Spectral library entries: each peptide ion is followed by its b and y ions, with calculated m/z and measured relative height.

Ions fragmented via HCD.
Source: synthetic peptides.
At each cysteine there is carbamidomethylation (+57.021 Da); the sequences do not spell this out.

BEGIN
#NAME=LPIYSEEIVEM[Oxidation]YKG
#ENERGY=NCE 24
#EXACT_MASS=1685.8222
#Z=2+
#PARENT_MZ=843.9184
ProductMz,INTENSITY (%),label
204.134,17,y2
211.144,63,b2
324.228,37,b3
367.198,13,y3
487.292,25,b4
514.233,17,y4
574.324,9,b5
643.276,29,y5
682.308,3,y11²⁺
703.366,8,b6
738.850,4,y12²⁺
742.344,28,y6
787.376,100,y13²⁺
806.402,6,b13²⁺
832.409,22,b7
855.428,16,y7
945.493,15,b8
984.471,18,y8
1044.561,13,b9
1113.513,16,y9
1173.604,9,b10
1200.545,49,y10
1320.639,7,b11
1363.609,52,y11
1476.693,19,y12
1483.703,5,b12
1573.745,4,y13
END

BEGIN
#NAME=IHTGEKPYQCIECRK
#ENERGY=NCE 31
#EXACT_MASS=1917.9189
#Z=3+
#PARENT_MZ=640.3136
ProductMz,INTENSITY (%),label
147.113,4,y1
251.150,74,b2
352.198,11,b3
463.245,9,y3
592.287,14,y4
607.785,2,b10²⁺
627.292,18,y9²⁺
691.339,12,y10²⁺
705.371,7,y5
755.861,2,y11²⁺
784.371,23,y12²⁺
834.895,100,y13²⁺
865.402,16,y6
903.425,4,y14²⁺
993.460,7,y7
1156.524,4,y8
1253.577,30,y9
END

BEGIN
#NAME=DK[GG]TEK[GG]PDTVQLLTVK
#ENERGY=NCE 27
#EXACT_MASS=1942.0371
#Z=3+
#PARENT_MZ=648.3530
ProductMz,INTENSITY (%),label
147.113,19,y1
246.181,10,y2
347.229,24,y3
358.172,38,b2
415.704,15,b5²⁺
459.220,18,b3
460.313,17,y4
521.744,6,b7²⁺
557.329,61,y10²⁺
572.267,6,b8²⁺
573.397,28,y5
588.262,15,b4
621.802,12,b9²⁺
678.398,29,y11²⁺
701.456,92,y6
793.443,28,y13²⁺
800.524,30,y7
830.400,49,b5
901.572,26,y8
1016.599,19,y9
1113.651,100,y10
1242.596,9,b9
END

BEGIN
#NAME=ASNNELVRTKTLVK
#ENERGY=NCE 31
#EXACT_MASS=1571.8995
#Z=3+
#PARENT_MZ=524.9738
ProductMz,INTENSITY (%),label
147.113,21,y1
159.076,24,b2
246.181,8,y2
273.119,2,b3
359.265,2,y3
387.162,2,b4
423.282,6,y7²⁺
460.313,4,y4
472.816,7,y8²⁺
493.257,1,b9²⁺
529.358,15,y9²⁺
593.880,17,y10²⁺
650.901,41,y11²⁺
664.370,3,b12²⁺
707.922,100,y12²⁺
713.904,5,b13²⁺
751.438,69,y13²⁺
END

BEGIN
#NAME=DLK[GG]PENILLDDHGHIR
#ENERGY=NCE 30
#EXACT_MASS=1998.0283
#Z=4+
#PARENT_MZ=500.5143
ProductMz,INTENSITY (%),label
175.119,12,y1
229.118,11,b2
288.203,4,y2
310.175,20,y5²⁺
359.193,3,y9³⁺
367.688,20,y6²⁺
425.202,28,y7²⁺
425.262,9,y3
462.743,2,b7²⁺
471.256,34,b3
481.744,93,y8²⁺
510.267,18,y13³⁺
538.286,100,y9²⁺
590.980,20,y14³⁺
594.828,14,y10²⁺
619.342,17,y5
651.849,12,y11²⁺
697.352,7,b5
716.371,7,y12²⁺
734.369,8,y6
764.897,7,y13²⁺
811.394,21,b6
849.396,21,y7
924.479,8,b7
962.480,9,y8
1075.564,4,y9
END

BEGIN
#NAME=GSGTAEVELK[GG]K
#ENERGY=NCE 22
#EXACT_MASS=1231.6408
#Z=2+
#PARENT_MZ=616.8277
ProductMz,INTENSITY (%),label
147.113,32,y1
303.130,34,b4
374.167,21,b5
389.251,19,y2
502.335,25,y3
503.210,19,b6
516.290,22,y8²⁺
544.801,46,y9²⁺
588.317,25,y10²⁺
602.278,25,b7
631.377,68,y4
730.446,83,y5
731.321,11,b8
844.405,14,b9
859.488,100,y6
930.525,90,y7
1031.573,9,y8
1086.543,43,b10
END

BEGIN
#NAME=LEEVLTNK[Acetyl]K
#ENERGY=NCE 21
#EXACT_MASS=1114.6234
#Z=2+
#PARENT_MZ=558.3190
ProductMz,INTENSITY (%),label
147.113,12,y1
243.134,70,b2
317.218,5,y2
323.200,3,y5²⁺
372.177,38,b3
431.261,17,y3
437.256,15,y7²⁺
471.245,32,b4
501.777,5,y8²⁺
532.309,53,y4
584.329,13,b5
645.393,71,y5
685.377,5,b6
744.461,32,y6
873.504,100,y7
969.525,10,b8
1002.547,13,y8
END

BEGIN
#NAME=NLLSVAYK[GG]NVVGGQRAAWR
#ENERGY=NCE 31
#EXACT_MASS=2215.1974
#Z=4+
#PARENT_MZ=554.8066
ProductMz,INTENSITY (%),label
175.119,8,y1
228.134,42,b2
341.218,17,b3
428.250,4,b4
451.241,35,y8²⁺
485.936,7,y12³⁺
500.775,60,y9²⁺
540.290,27,y13³⁺
550.310,24,y10²⁺
563.969,34,y14³⁺
596.992,22,y15³⁺
607.331,85,y11²⁺
626.003,28,y16³⁺
658.372,7,b11²⁺
663.697,23,y17³⁺
728.400,50,y12²⁺
809.932,61,y13²⁺
845.450,100,y14²⁺
894.984,19,y15²⁺
938.500,11,y16²⁺
END

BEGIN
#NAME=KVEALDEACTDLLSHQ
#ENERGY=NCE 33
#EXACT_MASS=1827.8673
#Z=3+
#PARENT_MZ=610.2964
ProductMz,INTENSITY (%),label
147.076,100,y1
228.171,7,b2
242.629,1,y4²⁺
284.135,73,y2
299.171,5,y5²⁺
328.684,4,b6²⁺
357.213,15,b3
371.167,95,y3
393.206,11,b7²⁺
407.209,3,y7²⁺
428.250,19,b4
428.724,7,b8²⁺
484.251,69,y4
487.224,12,y8²⁺
508.740,2,b9²⁺
541.334,38,b5
597.336,41,y5
616.777,3,b11²⁺
656.361,53,b6
712.362,49,y6
785.404,80,b7
813.410,49,y7
856.441,45,b8
973.441,19,y8
1016.472,7,b9
1044.478,3,y9
1232.546,11,b11
END

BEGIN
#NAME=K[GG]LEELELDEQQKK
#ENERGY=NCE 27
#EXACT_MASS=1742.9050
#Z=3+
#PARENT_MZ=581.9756
ProductMz,INTENSITY (%),label
147.113,11,y1
275.208,4,y2
330.687,25,y5²⁺
356.229,18,b2
388.201,17,y6²⁺
403.266,4,y3
428.724,6,b6²⁺
444.743,41,y7²⁺
485.272,12,b3
509.264,9,y8²⁺
531.325,7,y4
565.806,13,y9²⁺
614.314,31,b4
630.328,15,y10²⁺
660.367,20,y5
694.849,100,y11²⁺
727.398,31,b5
751.391,38,y12²⁺
775.394,57,y6
799.407,7,b12²⁺
856.441,60,b6
888.479,38,y7
969.525,6,b7
1017.521,11,y8
1084.552,8,b8
END

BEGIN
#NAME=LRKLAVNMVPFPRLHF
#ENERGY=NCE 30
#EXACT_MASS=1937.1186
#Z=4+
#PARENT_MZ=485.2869
ProductMz,INTENSITY (%),label
166.086,38,y1
256.189,5,b4²⁺
270.192,5,b2
291.708,5,b5²⁺
303.145,5,y2
335.195,8,y5²⁺
341.242,17,b6²⁺
398.264,12,b7²⁺
408.729,5,y6²⁺
456.272,3,b12³⁺
457.256,100,y7²⁺
463.784,34,b8²⁺
506.790,22,y8²⁺
508.306,5,b13³⁺
511.371,9,b4
513.318,30,b9²⁺
546.001,6,b14³⁺
561.844,3,b10²⁺
572.310,6,y9²⁺
582.409,27,b5
591.687,5,b15³⁺
629.332,6,y10²⁺
669.383,58,y5
681.477,12,b6
795.520,5,b7
816.452,9,y6
818.498,3,b14²⁺
913.504,72,y7
926.560,5,b8
1012.573,3,y8
1025.629,3,b9
END

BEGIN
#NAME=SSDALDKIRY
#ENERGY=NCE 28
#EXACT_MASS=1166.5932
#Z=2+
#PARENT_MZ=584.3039
ProductMz,INTENSITY (%),label
175.071,20,b2
182.081,3,y1
290.098,46,b3
338.182,19,y2
347.698,2,y5²⁺
361.135,49,b4
404.240,11,y6²⁺
439.758,54,y7²⁺
451.266,22,y3
474.219,11,b5
493.767,32,b9²⁺
497.272,56,y8²⁺
540.788,42,y9²⁺
579.361,56,y4
589.246,10,b6
694.388,100,y5
717.341,2,b7
807.472,64,y6
830.425,8,b8
878.509,30,y7
993.536,37,y8
1080.568,3,y9
END